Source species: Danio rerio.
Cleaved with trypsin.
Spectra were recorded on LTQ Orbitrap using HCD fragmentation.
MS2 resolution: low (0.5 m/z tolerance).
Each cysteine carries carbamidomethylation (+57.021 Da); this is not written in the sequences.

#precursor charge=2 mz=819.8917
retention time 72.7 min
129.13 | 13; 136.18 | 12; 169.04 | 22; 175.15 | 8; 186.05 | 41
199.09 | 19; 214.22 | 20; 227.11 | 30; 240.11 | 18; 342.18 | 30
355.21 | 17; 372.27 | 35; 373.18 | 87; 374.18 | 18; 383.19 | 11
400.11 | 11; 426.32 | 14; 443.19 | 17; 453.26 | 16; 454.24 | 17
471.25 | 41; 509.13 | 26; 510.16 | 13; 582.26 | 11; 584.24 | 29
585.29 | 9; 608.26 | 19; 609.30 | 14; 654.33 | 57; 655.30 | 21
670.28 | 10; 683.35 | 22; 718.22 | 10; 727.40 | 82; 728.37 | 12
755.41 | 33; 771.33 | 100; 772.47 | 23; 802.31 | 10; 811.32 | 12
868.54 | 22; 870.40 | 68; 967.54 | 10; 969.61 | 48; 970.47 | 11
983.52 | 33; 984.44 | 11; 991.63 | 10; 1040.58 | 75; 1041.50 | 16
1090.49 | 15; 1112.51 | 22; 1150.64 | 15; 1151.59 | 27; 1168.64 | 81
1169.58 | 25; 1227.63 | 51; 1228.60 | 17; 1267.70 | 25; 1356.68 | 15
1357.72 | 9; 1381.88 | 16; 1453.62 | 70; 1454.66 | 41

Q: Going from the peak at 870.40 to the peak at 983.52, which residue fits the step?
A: The residue mass of leucine or isoleucine (L/I) is 113.08, which matches the gap of 113.12.

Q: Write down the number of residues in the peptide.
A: Its length is 14 residues.

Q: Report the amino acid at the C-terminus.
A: Arginine, R.

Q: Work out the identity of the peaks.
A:
136.18 Y immonium
169.04 b2-NH3
175.15 y1
186.05 b2
509.13 b5-H2O or y4
608.26 y5
727.40 y12++
771.33 y6
772.47 y6 isotope
870.40 y7
983.52 y8
984.44 y8 isotope
1112.51 y9 or b10-H2O
1227.63 y10
1228.60 y10 isotope
1356.68 y11
1357.72 y11 isotope
1453.62 y12
1454.66 y12 isotope

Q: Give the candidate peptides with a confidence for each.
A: GQPEDELVYVNYGR
Reliability: 0.99

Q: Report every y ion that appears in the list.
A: y1, y5, y6, y7, y8, y10, y11 and y12.

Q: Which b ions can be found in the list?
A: b2.

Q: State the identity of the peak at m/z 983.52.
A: At m/z 983.52: y8, corresponding to the last 8 residues (LVYVNYGR), charge 1+.

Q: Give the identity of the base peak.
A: Identity of m/z 771.33: y6 - the last 6 residues (YVNYGR), charge 1+.